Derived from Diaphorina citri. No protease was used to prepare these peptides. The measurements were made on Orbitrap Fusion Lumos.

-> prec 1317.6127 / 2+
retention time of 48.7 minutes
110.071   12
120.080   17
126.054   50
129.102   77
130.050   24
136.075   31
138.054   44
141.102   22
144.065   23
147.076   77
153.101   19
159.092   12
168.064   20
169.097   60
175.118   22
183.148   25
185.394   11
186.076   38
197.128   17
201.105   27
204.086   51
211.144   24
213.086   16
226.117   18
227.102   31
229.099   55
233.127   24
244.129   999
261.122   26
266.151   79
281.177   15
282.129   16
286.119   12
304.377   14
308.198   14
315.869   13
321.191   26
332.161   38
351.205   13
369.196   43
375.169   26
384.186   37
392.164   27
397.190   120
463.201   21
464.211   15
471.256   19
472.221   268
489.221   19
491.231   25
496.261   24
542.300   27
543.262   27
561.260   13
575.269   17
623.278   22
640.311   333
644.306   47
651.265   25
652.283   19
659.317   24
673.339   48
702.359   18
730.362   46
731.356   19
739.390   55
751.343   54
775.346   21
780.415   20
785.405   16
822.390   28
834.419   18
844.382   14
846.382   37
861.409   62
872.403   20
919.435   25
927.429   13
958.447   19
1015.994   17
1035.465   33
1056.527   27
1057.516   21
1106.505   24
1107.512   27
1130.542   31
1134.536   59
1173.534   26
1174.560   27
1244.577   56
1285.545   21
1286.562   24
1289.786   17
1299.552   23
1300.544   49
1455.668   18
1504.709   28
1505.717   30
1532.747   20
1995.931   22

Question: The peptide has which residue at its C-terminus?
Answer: Glutamine, i.e. Q.

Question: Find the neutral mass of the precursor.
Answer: 2633.211 Da. Working: subtract the proton mass 1.00728 from the m/z, then multiply by 2.

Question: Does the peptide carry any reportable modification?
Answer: No, there is none to report.

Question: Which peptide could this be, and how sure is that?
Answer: GMPLPYAMPSQAPYPMYVPAPMPQ
Certainty: 0.99

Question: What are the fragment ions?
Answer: 244.129 -> y2+ | 640.311 -> y6+ | 472.221 -> y4+ | 397.190 -> internal-PAPM | 266.151 -> internal-PAP | 147.076 -> y1+ | 861.409 -> b8+ | 169.097 -> internal-AP | 1244.577 -> b12+ | 739.390 -> y7+ | 229.099 -> internal-MP | 751.343 -> internal-PYPMYV | 673.339 -> internal-PLPYAM | 644.306 -> internal-PSQAPY | 730.362 -> b7+ | 332.161 -> internal-PYA | 384.186 -> internal-PSQA | 227.102 -> y2-NH3+ | 1130.542 -> y10+ | 136.075 -> immonium Y | 1505.717 -> b14+ isotope | 1504.709 -> b14+ | 543.262 -> y5+ | 392.164 -> internal-YPM | 201.105 -> internal-MP-CO | 542.300 -> internal-PLPYA | 1173.534 -> b11+ | 375.169 -> y3+ | 261.122 -> internal-PY | 491.231 -> internal-PMYV | 183.148 -> internal-PL-CO | 659.317 -> b6+ | 496.261 -> b5+ | 233.127 -> internal-PY-CO | 130.050 -> y1-NH3+ | 211.144 -> internal-PL | 623.278 -> y6-NH3+ | 141.102 -> internal-AP-CO | 463.201 -> internal-PYAM | 652.283 -> internal-PYPMY | 471.256 -> internal-PLPY | 958.447 -> b9+ | 226.117 -> y2-H2O+ | 702.359 -> a7+ | 197.128 -> internal-VP | 308.198 -> internal-PLP | 286.119 -> b3+

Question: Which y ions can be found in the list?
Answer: y1, y2, y3, y4, y5, y6, y7 and y10.

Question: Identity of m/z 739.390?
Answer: At m/z 739.390 the ion is y7+, which denotes the last 7 residues (VPAPMPQ), charge 1+.

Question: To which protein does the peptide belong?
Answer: Programmed cell death 6-interacting protein (LOC103509123, A0A3Q0IXC5), residues 661 to 684 (not unique: other genes encoding it, 1).

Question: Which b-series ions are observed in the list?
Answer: b3, b5, b6, b7, b8, b9, b11, b12 and b14.